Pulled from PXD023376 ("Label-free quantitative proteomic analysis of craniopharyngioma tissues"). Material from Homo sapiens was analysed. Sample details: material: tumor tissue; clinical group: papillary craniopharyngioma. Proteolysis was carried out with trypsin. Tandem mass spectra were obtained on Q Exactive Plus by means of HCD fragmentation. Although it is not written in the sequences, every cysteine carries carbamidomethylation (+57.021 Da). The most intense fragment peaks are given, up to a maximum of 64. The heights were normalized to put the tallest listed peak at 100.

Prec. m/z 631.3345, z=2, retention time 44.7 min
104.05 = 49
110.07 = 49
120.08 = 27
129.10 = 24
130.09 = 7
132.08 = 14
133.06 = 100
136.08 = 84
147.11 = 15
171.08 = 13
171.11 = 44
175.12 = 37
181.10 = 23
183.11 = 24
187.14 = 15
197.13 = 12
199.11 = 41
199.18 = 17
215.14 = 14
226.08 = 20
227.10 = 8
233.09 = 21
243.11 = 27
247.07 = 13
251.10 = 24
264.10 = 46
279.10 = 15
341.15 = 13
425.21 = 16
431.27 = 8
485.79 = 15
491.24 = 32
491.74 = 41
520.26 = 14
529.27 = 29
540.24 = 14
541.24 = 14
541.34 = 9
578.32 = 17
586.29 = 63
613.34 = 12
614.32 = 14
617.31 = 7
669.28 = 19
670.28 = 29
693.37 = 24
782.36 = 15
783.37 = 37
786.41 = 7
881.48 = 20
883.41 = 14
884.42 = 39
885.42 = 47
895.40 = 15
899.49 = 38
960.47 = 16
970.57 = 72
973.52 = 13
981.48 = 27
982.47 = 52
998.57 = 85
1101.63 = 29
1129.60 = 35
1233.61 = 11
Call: LGTIRPSSSVMN
Confidence: 0.80
Observed mass: 1260.654 Da
Annotated peaks:
| m/z | ion |
|---|---|
| 104.05 | immonium M |
| 133.06 | y1 |
| 171.11 | b2 |
| 247.07 | y2-NH3 |
| 264.10 | y2 |
| 881.48 | b9-H2O |
| 899.49 | b9 |
| 970.57 | a10 |
| 998.57 | b10 |
| 1129.60 | b11 |